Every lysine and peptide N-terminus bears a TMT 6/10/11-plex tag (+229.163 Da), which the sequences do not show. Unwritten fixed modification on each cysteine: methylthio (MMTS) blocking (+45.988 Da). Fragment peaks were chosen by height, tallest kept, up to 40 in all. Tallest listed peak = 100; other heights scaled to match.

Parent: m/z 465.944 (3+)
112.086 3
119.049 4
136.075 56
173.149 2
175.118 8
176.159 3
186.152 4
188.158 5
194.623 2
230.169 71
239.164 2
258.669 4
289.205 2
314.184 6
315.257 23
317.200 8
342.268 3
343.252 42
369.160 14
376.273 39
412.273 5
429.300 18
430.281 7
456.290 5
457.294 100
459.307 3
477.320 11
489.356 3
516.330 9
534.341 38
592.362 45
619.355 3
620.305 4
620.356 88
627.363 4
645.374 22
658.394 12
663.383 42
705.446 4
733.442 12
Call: LNYIEGTK
ID confidence: high
Modifications: only the fixed ones; Molecular formula: C58[13C]8H108N12[15N]2O18; Explained intensity: 86%; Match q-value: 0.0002; Order not shown by the fragments: none
Fragment ions:
b2	457.29
b3	620.36
intact tag	230.17
Y immonium	136.08
a3	592.36
y4	663.38
b1	343.25
y1	376.27
y3	534.34
a1	315.26
y4-18	645.37
a2	429.30
b4	733.44
y2	477.32
y3-18	516.33
y3-18^2+	258.67
a4	705.45
y2-18	459.31
y2^2+	239.16

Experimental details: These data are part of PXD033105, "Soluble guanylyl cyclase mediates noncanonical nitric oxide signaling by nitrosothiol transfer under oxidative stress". Organisms in this study: Mus musculus and Rattus norvegicus. Digestion enzyme: trypsin. Instrument for these spectra: Q Exactive HF.